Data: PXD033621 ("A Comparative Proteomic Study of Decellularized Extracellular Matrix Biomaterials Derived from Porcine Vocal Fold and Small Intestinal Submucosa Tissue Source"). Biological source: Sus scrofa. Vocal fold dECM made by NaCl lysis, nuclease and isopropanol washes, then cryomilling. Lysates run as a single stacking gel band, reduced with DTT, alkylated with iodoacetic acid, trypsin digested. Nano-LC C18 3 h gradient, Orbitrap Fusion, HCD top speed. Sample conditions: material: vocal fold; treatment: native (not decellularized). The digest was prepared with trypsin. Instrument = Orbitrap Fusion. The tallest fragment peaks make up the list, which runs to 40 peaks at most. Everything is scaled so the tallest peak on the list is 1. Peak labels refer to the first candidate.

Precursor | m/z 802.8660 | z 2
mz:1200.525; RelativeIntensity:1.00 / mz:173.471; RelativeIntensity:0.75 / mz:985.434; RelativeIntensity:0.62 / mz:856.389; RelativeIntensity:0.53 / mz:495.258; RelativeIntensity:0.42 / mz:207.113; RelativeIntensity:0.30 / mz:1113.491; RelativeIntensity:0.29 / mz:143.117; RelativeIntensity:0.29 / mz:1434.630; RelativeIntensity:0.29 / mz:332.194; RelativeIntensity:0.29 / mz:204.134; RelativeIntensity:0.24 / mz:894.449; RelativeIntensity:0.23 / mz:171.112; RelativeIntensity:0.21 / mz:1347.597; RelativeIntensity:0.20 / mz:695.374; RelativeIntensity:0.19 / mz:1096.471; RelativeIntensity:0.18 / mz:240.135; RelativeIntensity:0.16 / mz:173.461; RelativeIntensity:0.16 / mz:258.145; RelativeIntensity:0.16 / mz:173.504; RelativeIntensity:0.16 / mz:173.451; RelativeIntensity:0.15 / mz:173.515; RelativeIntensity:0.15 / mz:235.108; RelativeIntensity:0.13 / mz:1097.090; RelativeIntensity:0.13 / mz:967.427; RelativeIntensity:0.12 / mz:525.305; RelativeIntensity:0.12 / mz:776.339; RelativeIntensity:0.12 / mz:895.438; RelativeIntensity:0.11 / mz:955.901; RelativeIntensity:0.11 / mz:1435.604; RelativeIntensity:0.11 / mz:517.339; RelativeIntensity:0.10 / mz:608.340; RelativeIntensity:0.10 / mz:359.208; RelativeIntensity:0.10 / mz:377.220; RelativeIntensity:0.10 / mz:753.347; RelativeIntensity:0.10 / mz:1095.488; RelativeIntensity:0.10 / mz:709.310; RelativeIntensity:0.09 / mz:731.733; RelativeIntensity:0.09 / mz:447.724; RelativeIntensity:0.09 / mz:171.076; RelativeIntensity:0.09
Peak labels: 204.13 (y2+ +GK); 332.19 (y3+ +Q); 495.26 (y4+ +Y); 608.34 (y5+ +L); 695.37 (y6+ +S); 856.39 (y7+ +C[Carboxymethyl]); 985.43 (y8+ +E); 1113.49 (y9+ +Q); 1200.53 (y10+ +S); 1347.60 (y11+ +F); 1434.63 (y12+ +S); 171.11 (b2+ +VA); 258.15 (b3+ +S); 967.43 (y8-H2O+); 1095.49 (y9-H2O+); 1096.47 (y9-NH3+); 709.31 (y12-NH3++); 240.14 (b3-H2O+); 143.12 (a2+); 207.11 (int SF-CO); 235.11 (int SF)
Top hit: VASFSQEC[Carboxymethyl]SLYQGK
Conf.: 99%
Also possible: none
Modifications: carboxymethylation on C8
Formula: C69H105N17O25S
Intensity explained: 67%
Measured neutral mass: 1603.717 Da
Order not shown by the fragments: V1-A2, G13-K14